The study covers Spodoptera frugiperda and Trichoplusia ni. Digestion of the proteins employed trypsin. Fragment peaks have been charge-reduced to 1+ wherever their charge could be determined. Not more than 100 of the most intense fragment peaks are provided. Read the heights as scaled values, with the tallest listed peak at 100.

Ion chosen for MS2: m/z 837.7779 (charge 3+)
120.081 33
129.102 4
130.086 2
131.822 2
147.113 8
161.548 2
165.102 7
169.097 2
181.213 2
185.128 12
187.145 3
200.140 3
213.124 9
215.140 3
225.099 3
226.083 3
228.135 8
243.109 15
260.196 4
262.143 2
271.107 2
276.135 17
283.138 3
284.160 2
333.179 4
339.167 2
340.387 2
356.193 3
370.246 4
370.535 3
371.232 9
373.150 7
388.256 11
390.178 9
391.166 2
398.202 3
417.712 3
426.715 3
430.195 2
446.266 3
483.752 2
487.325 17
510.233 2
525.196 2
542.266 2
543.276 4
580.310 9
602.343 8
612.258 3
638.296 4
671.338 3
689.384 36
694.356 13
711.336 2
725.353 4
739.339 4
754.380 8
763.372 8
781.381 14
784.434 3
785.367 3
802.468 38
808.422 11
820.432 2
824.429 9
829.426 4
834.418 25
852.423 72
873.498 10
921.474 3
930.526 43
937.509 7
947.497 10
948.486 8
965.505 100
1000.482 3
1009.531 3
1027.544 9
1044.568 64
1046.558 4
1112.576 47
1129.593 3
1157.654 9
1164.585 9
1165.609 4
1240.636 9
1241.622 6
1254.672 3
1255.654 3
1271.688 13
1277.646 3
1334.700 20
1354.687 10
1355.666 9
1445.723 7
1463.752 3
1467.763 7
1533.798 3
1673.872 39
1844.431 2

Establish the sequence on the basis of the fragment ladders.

Precursor at m/z 837.7779 and 3+, hence neutral mass 2510.312 Da.

y-ion ladder, read starting at the C-terminus, from H2O plus a proton (19.018):
y1 147.113: +128.095 = K
y2 260.196: +113.083 = L/I
y3 388.256: +128.060 = Q
y4 487.325: +99.069 = V
y6 689.384: +202.059 = possibly A + M, or D + S
y7 802.468: +113.084 = L/I
y8 873.498: +71.030 = A
y9 930.526: +57.028 = G
y10 1044.568: +114.042 = N
y11 1157.654: +113.086 = L/I
y12 1271.688: +114.034 = N
The whole peptide (MH+) lies 1239.63 above the last y ion, matching an open gap

b ions in order from the N-terminus, measured from a proton (1.007):
b2 215.140: +214.133 = possibly L/I + T
b(n) 580.310: +365.170 = an open gap
b(n) 694.356: +114.046 = N
b(n) 781.381: +87.025 = S
b(n) 852.423: +71.042 = A
b(n) 965.505: +113.082 = L/I
b(n) 1112.576: +147.071 = F
b(n) 1240.636: +128.060 = Q
b(n) 1354.687: +114.051 = N
b(n) 1467.763: +113.076 = L/I

From these steps alone: (214.133 Da)(365.170 Da)NSALFQNLNGAL(202.059 Da)VQLK. L is written for L/I.

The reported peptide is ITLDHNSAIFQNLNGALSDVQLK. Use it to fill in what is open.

Gap 214.133 -> IT (214.132)
Gap 365.170 -> LDH (365.170)
Gap 202.059 -> SD (202.059)
Whole peptide: calculated 2510.313 Da, measured 2510.312.

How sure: very high
Peak assignments: 147.113 -> y1, 260.196 -> y2, 388.256 -> y3, 487.325 -> y4, 689.384 -> y6, 802.468 -> y7, 873.498 -> y8, 930.526 -> y9, 1044.568 -> y10, 1157.654 -> y11, 1271.688 -> y12, 215.140 -> b2, 580.310 -> b5, 694.356 -> b6, 781.381 -> b7, 852.423 -> b8, 426.715 -> b8(2+), 965.505 -> b9, 1112.576 -> b10, 1240.636 -> b11, 1354.687 -> b12, 1467.763 -> b13, 129.102 -> y1-H2O, 130.086 -> y1-NH3, 370.246 -> y3-H2O, 371.232 -> y3-NH3, 1027.544 -> y10-NH3, 1254.672 -> y12-NH3, 339.167 -> b6-NH3(2+), 763.372 -> b7-H2O, 834.418 -> b8-H2O, 417.712 -> b8-H2O(2+), 947.497 -> b9-H2O, 948.486 -> b9-NH3, 187.145 -> a2, 824.429 -> a8, 937.509 -> a9, 185.128 -> internal AI, 200.140 -> internal NL-CO, 228.135 -> internal NL, 243.109 -> internal QN, 276.135 -> internal FQ, 356.193 -> internal QNL, 390.178 -> internal FQN, 430.195 -> internal SDVQ, 120.081 -> Imm-F